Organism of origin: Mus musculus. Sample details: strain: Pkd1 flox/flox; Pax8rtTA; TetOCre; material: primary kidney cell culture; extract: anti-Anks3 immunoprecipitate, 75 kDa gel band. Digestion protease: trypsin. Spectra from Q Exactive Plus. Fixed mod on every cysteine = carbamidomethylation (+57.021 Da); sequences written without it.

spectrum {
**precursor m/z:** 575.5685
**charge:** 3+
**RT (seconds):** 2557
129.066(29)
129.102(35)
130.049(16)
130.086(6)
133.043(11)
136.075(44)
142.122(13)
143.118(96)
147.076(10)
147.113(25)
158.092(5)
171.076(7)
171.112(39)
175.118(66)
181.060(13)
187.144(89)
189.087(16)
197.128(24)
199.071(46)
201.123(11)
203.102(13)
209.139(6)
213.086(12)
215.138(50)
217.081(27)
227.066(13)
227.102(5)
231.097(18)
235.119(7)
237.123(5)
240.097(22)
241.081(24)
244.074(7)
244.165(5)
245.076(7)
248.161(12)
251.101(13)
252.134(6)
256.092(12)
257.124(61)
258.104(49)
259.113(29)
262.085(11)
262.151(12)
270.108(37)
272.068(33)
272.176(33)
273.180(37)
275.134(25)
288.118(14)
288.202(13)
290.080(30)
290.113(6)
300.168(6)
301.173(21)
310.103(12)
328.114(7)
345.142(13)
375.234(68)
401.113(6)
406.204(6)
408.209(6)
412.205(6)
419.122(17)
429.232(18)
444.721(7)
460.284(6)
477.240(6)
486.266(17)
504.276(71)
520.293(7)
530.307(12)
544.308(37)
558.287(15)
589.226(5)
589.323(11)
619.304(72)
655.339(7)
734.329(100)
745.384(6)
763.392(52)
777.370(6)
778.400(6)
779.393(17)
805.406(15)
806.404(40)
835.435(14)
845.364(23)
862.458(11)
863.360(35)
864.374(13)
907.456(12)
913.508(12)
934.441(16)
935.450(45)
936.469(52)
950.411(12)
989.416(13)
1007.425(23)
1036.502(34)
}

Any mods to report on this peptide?
No, there is none to report.

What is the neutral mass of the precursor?
Applying (m/z − 1.00728) × 3 yields 1723.684 Da.

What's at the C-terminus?
R, arginine.

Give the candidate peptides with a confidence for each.
AVECEEGSEDDESLR (prob. 99%)

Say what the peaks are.
133.043 [immonium C(cam)], 143.118 [a2], 158.092 [y1-17], 171.112 [b2], 175.118 [y1], 288.202 [y2], 375.234 [y3], 401.113 [ECE-18 internal], 419.122 [ECE internal], 486.266 [y4-18], 504.276 [y4], 589.226 [b5], 619.304 [y5], 734.329 [y6], 845.364 [y7-18], 950.411 [y8], 989.416 [y9-18], 1007.425 [y9]